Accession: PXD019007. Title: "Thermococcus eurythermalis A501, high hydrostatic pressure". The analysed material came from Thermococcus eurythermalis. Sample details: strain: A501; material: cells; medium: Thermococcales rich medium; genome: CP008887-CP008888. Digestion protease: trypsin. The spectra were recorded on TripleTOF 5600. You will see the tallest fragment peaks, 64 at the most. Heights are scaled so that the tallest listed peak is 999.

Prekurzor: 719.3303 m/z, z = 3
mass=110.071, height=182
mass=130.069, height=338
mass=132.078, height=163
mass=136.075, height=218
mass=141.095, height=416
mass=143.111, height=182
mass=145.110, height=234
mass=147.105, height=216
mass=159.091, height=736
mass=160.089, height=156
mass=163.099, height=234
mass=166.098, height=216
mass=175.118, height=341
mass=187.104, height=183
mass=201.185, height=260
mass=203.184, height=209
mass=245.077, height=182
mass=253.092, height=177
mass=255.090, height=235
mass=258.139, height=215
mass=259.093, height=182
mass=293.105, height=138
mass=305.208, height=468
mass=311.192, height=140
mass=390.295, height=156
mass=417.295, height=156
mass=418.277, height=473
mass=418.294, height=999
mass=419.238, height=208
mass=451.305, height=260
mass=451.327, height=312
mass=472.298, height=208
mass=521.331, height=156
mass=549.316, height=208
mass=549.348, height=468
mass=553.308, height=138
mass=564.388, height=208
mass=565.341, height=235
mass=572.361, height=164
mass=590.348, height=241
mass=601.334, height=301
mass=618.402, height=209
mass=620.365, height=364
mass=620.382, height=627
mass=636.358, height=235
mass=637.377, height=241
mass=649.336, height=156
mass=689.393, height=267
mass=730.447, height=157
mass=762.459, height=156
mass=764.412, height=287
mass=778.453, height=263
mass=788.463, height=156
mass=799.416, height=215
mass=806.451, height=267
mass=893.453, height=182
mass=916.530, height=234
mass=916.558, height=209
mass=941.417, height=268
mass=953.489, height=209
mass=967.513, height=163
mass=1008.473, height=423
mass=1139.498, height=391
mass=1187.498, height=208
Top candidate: (itraq8)-IMAWM(ox)M(ox)DEYETIMR (strong)
Modified residues: an iTRAQ 8-plex tag on the N-terminus, oxidation on M5 and oxidation on M6 | Monoisotopic mass: 2154.9765 Da | Bonds covered: 8 of 13 | Species: Thermococcus eurythermalis | Measured neutral mass: 2154.969 Da
Annotation:
Y immonium	136.075
W immonium	159.091
y1	175.118
a1	390.295
b1	418.294
y3	419.238
b2	549.348
b3	620.382
y5	649.336
a4	778.453
b4	806.451
b5	953.489
y9-64	1139.498